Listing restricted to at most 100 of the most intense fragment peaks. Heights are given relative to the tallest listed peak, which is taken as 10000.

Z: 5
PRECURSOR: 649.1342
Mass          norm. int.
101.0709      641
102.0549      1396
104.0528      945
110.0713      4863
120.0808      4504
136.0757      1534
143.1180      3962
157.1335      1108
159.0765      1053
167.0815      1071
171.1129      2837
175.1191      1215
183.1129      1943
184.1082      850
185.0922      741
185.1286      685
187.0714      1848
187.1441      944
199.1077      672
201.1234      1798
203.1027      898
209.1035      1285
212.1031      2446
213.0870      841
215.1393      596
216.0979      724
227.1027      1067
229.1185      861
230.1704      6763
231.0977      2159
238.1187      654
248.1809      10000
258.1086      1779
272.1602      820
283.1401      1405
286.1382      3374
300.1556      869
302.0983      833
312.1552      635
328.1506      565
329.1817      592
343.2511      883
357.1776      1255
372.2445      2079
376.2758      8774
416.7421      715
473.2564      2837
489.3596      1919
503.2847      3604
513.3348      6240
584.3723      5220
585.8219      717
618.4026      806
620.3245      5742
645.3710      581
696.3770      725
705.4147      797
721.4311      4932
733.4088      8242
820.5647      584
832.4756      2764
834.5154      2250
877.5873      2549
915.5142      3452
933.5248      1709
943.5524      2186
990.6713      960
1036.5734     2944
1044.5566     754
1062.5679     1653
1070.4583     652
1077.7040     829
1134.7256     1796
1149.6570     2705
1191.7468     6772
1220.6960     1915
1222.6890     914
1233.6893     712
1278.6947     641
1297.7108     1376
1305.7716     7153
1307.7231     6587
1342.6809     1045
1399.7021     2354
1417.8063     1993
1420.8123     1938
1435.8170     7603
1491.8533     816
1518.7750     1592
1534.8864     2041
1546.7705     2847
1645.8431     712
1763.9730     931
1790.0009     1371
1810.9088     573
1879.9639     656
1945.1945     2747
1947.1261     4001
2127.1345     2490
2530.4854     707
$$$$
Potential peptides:
1. VADALTNAVAHVDDM[+15.9949]PNALSALSDLHAHK[+229.1629] - 55%
2. VADALTNAVAHVDDMP[+15.9949]NALSALSDLHAHK[+229.1629] - 45%
Localization is not certain.
Protein match: Hemoglobin subunit alpha (HBA1, P69905) | Organism: Homo sapiens | Neutral mass: 3240.635 Da
Assigned peaks for the first candidate:
mz,ion
104.0528,imm(M)
110.0713,imm(H)
143.1180,a2
171.1129,b2
230.1704,cleaved tag
258.1086,internal-ADA
272.1602,internal-ALS
283.1401,internal-PNA
286.1382,b3
300.1556,internal-DAL
329.1817,a4
357.1776,b4
376.2758,y1
513.3348,y2
584.3723,y3
721.4311,y4
834.5154,y5
1036.5734,y7
1149.6570,y8
1220.6960,y9
1307.7231,y10
1420.8123,y11
1491.8533,y12

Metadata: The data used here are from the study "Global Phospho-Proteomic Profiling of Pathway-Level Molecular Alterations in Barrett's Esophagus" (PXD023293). Sample species: Homo sapiens. Recorded for this sample: material: esophageal biopsy; multiplexed: Barrett's esophagus, paired adjacent normal and non-Barrett's control biopsies. Enzymatic digestion was performed using trypsin. For these measurements the instrument was Q Exactive HF-X. Charge deconvolution was applied to those fragments whose charge was readable.